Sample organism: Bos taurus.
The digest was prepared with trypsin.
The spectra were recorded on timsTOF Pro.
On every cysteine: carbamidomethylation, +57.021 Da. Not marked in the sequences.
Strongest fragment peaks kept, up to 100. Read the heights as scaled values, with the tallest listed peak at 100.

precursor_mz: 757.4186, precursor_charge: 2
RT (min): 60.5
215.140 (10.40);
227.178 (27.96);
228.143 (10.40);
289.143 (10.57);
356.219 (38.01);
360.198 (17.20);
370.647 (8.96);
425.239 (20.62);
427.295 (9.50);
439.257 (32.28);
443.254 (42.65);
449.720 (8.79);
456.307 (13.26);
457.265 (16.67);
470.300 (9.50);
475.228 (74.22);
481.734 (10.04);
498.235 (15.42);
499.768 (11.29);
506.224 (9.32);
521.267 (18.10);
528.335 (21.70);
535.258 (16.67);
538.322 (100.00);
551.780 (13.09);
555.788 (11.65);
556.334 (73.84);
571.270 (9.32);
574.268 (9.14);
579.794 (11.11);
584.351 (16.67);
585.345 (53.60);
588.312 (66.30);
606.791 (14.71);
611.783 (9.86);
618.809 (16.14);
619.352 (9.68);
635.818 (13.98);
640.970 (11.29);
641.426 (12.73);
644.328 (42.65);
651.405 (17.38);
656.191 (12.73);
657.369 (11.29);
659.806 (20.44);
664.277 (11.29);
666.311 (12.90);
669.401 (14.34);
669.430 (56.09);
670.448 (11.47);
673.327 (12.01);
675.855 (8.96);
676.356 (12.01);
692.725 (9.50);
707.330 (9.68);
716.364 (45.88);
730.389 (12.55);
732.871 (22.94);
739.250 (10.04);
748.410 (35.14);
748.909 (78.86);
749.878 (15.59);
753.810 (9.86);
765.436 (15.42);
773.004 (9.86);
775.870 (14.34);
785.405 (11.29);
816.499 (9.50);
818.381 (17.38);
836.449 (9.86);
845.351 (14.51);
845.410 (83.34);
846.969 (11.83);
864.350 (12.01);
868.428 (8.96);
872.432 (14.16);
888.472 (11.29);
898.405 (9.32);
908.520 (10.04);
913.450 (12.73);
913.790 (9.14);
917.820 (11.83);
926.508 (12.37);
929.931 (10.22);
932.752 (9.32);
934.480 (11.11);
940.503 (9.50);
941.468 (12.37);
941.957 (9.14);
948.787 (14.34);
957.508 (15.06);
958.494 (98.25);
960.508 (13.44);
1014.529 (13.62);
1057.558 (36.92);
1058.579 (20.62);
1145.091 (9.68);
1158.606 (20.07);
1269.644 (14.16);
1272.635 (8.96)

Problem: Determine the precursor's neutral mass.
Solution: Mass (neutral) 1512.823 Da, computed as (m/z − 1.00728) × 2.

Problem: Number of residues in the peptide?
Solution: It contains 13 residues.

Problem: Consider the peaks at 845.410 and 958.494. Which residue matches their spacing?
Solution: Spacing 113.084 -> leucine or isoleucine (L/I), residue mass 113.084.

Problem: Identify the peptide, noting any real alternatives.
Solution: ILETVIEQLDANR
Probability correct: 99%

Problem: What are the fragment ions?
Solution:
227.18	b2
356.22	b3
360.20	y3
439.26	b4-H2O
457.27	b4
475.23	y4
528.34	a5
538.32	b5-H2O
556.33	b5
588.31	y5
635.82	y11-NH3 2+
641.43	a6
644.33	y11 2+
651.41	b6-H2O
669.43	b6
716.36	y6
748.41	precursor-H2O 2+
748.91	precursor-NH3 2+
845.41	y7
908.52	b8-H2O
926.51	b8
940.50	y8-H2O
941.47	y8-NH3
958.49	y8
1057.56	y9
1158.61	y10
1269.64	y11-H2O